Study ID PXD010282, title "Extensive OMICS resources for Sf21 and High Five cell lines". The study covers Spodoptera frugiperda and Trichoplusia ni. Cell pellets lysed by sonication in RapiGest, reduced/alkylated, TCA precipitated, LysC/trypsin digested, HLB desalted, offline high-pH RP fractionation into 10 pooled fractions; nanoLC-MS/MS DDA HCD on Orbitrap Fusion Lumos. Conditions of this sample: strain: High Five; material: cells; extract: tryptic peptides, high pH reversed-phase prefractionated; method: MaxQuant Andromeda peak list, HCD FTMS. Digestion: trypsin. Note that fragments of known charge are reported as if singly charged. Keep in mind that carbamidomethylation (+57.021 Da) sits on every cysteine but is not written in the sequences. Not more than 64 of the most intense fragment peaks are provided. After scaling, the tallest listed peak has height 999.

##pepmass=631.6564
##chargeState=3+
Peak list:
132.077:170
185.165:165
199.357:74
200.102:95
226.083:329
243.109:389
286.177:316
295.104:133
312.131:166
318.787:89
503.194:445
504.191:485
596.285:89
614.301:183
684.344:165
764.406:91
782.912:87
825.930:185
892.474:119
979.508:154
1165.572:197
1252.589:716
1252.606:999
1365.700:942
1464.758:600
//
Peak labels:
892.474,y9
979.508,y10
1165.572,y12
1252.606,y13
1365.700,y14
1464.758,y15
825.930,y17(2+)
243.109,b2
226.083,b2-NH3
312.131,b3-H2O
286.177,int. SVV
Candidate sequences:
1. NQSVVISGESGAGKTETTK [90%]
Matched intensity: 60%; Bond coverage: 7 of 18; Measured neutral mass: 1891.947 Da; Order not shown by the fragments: N1-Q2, S3-V4, G8-E9, G11-K19